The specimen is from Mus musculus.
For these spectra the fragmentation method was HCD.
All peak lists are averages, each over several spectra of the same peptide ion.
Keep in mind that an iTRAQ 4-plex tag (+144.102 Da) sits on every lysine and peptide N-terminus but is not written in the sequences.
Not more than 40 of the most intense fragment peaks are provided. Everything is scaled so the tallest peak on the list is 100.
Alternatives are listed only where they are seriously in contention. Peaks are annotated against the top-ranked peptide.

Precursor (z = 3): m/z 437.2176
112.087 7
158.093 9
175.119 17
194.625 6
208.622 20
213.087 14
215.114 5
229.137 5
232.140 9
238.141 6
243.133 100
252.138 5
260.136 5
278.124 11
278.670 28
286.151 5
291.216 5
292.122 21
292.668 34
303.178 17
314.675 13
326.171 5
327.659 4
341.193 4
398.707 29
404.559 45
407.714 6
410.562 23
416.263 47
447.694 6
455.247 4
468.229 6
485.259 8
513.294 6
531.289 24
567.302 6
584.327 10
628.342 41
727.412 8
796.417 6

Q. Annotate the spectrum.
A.
- immonium R-NH3, 112.09
- y1-NH3, 158.09
- y1, 175.12
- b2^2, 208.62
- PD internal, 213.09
- y2-NH3, 215.11
- y2, 232.14
- b3-H3PO4^2, 243.13
- b1, 260.14
- y3-NH3, 286.15
- b3^2, 292.12
- b4-H3PO4^2, 292.67
- y3, 303.18
- y6^2, 314.68
- PDL internal, 326.17
- b5-H3PO4^2, 341.19
- b6-H3PO4^2, 398.71
- precursor-H3PO4^3, 404.56
- y4, 416.26
- b6^2, 447.69
- b7-H3PO4^2, 455.25
- b3-H3PO4, 485.26
- y5, 531.29
- b4-H3PO4, 584.33
- y6, 628.34
- y7, 727.41

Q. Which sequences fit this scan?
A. DRS(ph)VPDLAGR
Confidence: high
Close rivals: nothing close

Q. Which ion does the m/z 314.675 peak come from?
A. The ion y6^2 gives the peak at m/z 314.675; it corresponds to the last 6 residues (PDLAGR), charge 2+.